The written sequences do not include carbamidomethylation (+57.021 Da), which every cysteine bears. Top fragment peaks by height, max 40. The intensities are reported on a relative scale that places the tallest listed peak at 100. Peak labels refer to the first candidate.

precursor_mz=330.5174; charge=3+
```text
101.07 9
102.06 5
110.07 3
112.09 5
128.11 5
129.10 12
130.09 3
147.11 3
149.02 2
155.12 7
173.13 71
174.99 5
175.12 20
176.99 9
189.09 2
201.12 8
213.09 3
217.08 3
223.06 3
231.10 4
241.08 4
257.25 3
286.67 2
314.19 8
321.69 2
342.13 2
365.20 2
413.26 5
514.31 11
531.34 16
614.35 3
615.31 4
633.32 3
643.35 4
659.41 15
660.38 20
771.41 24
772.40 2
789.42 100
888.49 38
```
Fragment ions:
175.12,y1 +R
531.34,y4 +TVR
660.38,y5 +E
789.42,y6 +E
888.49,y7 +V
201.12,b2 +TV
314.19,y2-NH3
413.26,y3-NH3
514.31,y4-NH3
643.35,y5-NH3
321.69,y5-H2O++
771.41,y6-H2O
772.40,y6-NH3
173.13,a2
213.09,int ET-H2O
231.10,int ET
102.06,Imm-E
112.09,Imm-R-NH3
ID: TVEETVRR, probability 0.99
Precursor error: +0.2 ppm; Bond coverage: 5 of 7; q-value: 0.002; Source protein: Threonine--tRNA ligase 1, cytoplasmic (Tars1, Q9D0R2); Organism: Mus musculus; Neutral mass: 988.530 Da

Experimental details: Derived from Mus musculus. enzyme=trypsin. The instrument in this experiment was Q Exactive HF. Fragments with a clear isotope pattern were recalculated as singly charged ions.